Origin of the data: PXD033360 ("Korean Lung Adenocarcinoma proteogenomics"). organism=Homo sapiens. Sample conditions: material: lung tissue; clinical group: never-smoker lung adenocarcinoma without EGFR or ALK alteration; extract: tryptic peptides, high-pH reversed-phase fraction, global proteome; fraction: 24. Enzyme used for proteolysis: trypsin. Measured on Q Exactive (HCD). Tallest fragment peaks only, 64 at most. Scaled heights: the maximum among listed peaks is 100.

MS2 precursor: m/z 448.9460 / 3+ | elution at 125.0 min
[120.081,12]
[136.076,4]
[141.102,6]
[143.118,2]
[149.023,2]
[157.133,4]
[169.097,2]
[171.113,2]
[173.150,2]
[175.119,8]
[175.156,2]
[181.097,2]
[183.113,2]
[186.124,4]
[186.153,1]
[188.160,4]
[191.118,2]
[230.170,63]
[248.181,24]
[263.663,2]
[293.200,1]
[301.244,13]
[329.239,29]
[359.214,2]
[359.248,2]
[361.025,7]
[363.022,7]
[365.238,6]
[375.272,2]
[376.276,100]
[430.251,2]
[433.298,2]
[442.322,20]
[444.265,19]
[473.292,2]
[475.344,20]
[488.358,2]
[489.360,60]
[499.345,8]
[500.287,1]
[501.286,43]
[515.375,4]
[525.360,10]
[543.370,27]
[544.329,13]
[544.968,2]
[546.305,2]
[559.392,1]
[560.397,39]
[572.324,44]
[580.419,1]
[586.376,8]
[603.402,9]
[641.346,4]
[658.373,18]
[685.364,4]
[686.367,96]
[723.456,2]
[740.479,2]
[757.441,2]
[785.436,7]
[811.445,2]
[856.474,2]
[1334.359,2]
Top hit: (tmt)-VDGANVALK(tmt)
Estimated confidence: high, 99%
Modifications: a TMT 6/10/11-plex tag on the N-terminus and a TMT 6/10/11-plex tag on K9; Molecular formula: C54[13C]8H107N13[15N]2O17; Monoisotopic mass: 1343.8178 Da; Precursor error: -1.2 ppm; Share of listed intensity explained: 73%; Bond coverage: 8 of 8; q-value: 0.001; Precursor neutral mass: 1343.816 Da; Order not shown by the fragments: none
Ion assignments:
143.12 int. VA-28
171.11 int. VA
230.17 cleaved tag
301.24 a1
329.24 b1
359.25 y1-17
376.28 y1
444.27 b2
473.29 a3
489.36 y2
500.29 y8-17^2+
501.29 b3
543.37 y3-17
544.33 a4
560.40 y3
572.32 b4
658.37 a5
686.37 b5
757.44 a6
785.44 b6
856.47 b7